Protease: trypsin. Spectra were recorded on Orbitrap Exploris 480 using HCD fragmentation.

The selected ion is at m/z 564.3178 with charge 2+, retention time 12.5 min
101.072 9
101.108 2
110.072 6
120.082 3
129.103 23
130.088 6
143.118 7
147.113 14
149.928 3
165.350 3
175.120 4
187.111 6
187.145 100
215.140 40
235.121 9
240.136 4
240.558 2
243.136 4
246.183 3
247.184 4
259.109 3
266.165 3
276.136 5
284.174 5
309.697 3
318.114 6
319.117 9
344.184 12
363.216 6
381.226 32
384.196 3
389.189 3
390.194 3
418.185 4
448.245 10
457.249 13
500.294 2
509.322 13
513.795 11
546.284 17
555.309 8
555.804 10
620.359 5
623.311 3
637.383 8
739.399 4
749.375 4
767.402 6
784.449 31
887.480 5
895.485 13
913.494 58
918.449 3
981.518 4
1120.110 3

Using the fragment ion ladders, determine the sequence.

The uncharged mass of the precursor at m/z 564.3178 (2+) is 1126.621 Da.

y fragments, read from the C-terminus, starting with one water and one proton (19.018):
y1 147.113: +128.095 = K
y2 284.174: +137.061 = H
y3 381.226: +97.052 = P
y4 509.322: +128.096 = K
y5 637.383: +128.061 = Q
y6 784.449: +147.066 = F
y7 913.494: +129.045 = E
From the end of the y ladder to the whole peptide (MH+): 214.13 = a gap consistent with L/I + T

b-ion series, N-terminus onward, starting at 1.007 (a proton):
b2 215.140: +214.133 = a gap consistent with L/I + T
b3 344.184: +129.044 = E
b? 981.518: +637.334 = unidentified residues
MH+ minus water minus the last b ion: 128.10 = K

Combined: [214.133]EFQKPHK. These steps give only the mass of each gap.

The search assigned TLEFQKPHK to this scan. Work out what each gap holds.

TL weighs 214.132, for the gap of 214.133.
Calculated mass 1126.613 Da; observed 1126.621 Da.

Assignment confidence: 99%
Annotation: [(101.072, "imm Q"), (101.108, "imm K"), (110.072, "imm H"), (120.082, "imm F"), (129.103, "y1-H2O+"), (130.088, "y1-NH3+"), (147.113, "y1+"), (187.145, "a2+"), (215.140, "b2+"), (235.121, "int. PH"), (243.136, "int. LE"), (266.165, "y2-H2O+"), (276.136, "int. FQ"), (284.174, "y2+"), (344.184, "b3+"), (363.216, "y3-H2O+"), (381.226, "y3+"), (448.245, "y7-H2O++"), (457.249, "y7++"), (509.322, "y4+"), (513.795, "y8++"), (555.309, "parent-H2O++"), (555.804, "parent-NH3++"), (620.359, "y5-NH3+"), (637.383, "y5+"), (784.449, "y6+"), (895.485, "y7-H2O+"), (913.494, "y7+"), (981.518, "b8+")]